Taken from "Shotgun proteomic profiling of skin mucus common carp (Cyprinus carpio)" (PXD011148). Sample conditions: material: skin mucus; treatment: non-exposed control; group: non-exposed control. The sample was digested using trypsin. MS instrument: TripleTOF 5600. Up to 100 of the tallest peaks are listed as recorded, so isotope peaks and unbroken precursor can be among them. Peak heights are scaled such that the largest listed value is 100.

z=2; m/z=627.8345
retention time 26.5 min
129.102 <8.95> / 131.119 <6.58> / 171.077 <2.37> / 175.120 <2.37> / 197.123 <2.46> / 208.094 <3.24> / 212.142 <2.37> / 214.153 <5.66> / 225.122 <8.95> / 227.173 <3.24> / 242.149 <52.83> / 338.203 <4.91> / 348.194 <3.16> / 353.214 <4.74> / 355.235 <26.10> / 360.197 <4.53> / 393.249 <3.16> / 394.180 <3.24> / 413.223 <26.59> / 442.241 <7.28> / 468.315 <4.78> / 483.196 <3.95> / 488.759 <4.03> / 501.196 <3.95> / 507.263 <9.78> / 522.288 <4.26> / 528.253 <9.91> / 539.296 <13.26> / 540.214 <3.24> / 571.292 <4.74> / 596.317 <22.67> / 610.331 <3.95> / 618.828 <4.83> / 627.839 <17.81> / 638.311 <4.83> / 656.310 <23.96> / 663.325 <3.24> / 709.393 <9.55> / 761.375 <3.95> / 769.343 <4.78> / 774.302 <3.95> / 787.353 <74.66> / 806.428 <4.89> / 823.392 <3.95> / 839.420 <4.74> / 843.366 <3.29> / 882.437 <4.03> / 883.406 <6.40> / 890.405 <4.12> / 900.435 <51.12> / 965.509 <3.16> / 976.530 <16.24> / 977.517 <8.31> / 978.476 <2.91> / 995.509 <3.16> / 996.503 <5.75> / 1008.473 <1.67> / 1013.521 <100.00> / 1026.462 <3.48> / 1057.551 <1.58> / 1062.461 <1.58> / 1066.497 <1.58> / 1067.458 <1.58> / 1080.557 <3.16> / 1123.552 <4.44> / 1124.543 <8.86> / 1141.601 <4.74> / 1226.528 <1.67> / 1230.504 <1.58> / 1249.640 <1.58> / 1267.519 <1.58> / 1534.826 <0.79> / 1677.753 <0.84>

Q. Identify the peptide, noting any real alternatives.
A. LQLLMQDHTR - confident, 99%

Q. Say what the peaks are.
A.
y8 1013.521
y6 787.353
b2 242.149
y7 900.435
y3 413.223
b3 355.235
y5 656.310
parent^2 627.839
y4 528.253
y8^2 507.263
b2-NH3 225.122
y9-NH3 1124.543
y7-NH3 883.406
y8-NH3 996.503
a2 214.153
b3-NH3 338.203
parent-H2O^2 618.828
y5-H2O 638.311
b4 468.315
y6-H2O 769.343
y9^2 571.292
y9-H2O 1123.552
y7-H2O 882.437
y6^2 394.180
y8-H2O 995.509
b9 1080.557
y1 175.120

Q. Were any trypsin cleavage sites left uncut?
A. There are none.